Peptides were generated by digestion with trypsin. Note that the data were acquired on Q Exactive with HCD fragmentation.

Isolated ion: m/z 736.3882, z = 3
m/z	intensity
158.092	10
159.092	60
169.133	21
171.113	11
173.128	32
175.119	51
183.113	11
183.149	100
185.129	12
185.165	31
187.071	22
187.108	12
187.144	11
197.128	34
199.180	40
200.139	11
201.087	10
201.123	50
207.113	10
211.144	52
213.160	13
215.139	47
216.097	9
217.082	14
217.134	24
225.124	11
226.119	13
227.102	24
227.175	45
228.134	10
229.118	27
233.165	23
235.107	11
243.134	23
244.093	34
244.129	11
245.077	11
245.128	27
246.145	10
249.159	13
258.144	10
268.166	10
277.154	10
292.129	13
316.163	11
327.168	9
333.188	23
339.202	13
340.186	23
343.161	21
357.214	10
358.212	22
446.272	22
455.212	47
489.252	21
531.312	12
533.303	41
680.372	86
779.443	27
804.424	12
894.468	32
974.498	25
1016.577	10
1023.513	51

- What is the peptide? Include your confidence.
  EIDKPFLMPIEDVFSITGR 99%

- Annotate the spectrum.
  {"175.119": "y(1)", "333.188": "y(3)", "446.272": "y(4)", "533.303": "y(5)", "680.372": "y(6)", "779.443": "y(7)", "894.468": "y(8)", "1023.513": "y(9)", "243.134": "b(2)", "974.498": "b(8)", "158.092": "y(1)-NH3", "316.163": "y(3)-NH3", "225.124": "b(2)-H2O", "215.139": "a(2)", "340.186": "int. PIE", "357.214": "int. IDK", "358.212": "int. PFL", "455.212": "int. PIED", "489.252": "int. PFLM"}

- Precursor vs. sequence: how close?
  Error in ppm: +3.8 (calculated m/z 736.3854).

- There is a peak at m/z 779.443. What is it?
  The identity of the m/z 779.443 peak is y(7): the last 7 residues (VFSITGR), charge 1+.

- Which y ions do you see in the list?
  y1, y3, y4, y5, y6, y7, y8 and y9.